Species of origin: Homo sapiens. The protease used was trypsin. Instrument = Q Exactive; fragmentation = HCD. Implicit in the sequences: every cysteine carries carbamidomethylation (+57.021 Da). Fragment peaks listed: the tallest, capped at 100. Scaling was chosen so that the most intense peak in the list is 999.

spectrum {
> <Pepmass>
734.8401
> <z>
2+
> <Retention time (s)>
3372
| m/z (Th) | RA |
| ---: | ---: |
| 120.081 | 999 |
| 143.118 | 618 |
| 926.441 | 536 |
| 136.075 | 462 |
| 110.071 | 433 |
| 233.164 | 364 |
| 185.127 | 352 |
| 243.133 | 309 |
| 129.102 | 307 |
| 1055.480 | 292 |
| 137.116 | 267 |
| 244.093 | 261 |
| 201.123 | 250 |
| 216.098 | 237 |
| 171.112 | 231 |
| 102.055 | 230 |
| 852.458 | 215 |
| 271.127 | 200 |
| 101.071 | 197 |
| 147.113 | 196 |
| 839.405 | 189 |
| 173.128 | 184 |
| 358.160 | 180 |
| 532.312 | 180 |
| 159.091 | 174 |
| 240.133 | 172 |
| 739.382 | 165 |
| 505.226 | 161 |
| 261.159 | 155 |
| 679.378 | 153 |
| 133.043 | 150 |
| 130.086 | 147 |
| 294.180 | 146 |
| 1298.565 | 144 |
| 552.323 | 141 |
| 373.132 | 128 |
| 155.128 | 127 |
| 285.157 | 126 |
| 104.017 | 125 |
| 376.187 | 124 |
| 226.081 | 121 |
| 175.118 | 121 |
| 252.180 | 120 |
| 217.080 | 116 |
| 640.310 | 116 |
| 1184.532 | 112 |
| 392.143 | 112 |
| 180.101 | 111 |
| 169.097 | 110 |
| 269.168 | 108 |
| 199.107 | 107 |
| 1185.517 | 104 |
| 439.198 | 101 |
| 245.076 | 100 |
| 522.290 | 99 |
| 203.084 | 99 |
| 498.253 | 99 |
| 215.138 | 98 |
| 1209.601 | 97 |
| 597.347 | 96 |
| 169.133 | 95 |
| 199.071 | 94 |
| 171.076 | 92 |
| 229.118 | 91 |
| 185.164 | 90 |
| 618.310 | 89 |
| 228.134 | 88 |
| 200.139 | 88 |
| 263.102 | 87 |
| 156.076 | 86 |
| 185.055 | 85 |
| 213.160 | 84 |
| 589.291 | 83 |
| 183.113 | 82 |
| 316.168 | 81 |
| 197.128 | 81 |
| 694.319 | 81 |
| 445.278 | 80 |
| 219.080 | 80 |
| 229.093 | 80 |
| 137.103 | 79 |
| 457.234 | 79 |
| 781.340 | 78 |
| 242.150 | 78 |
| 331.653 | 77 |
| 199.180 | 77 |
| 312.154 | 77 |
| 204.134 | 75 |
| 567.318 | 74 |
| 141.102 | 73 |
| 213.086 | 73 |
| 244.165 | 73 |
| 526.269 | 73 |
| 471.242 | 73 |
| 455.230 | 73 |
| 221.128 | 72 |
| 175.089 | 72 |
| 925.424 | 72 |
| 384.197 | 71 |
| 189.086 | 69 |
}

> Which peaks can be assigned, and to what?
185.127 y1
445.278 y3
532.312 y4
679.378 y5
839.405 y6
926.441 y7
1055.480 y8
1184.532 y9
1298.565 y10
171.112 b2
285.157 b3
143.118 a2
373.132 internal-NEE
102.055 immonium E
120.081 immonium F
133.043 immonium C(cam)

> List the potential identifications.
GINEESCFSFLR[Label:13C(6)15N(4)]
P(correct): 0.99

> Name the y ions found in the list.
y1, y3, y4, y5, y6, y7, y8, y9 and y10.

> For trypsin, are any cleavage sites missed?
None were missed.

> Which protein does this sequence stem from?
Chromatin-remodeling ATPase INO80 (INO80, Q9ULG1), residues 881 to 892.

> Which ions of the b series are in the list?
b2 and b3.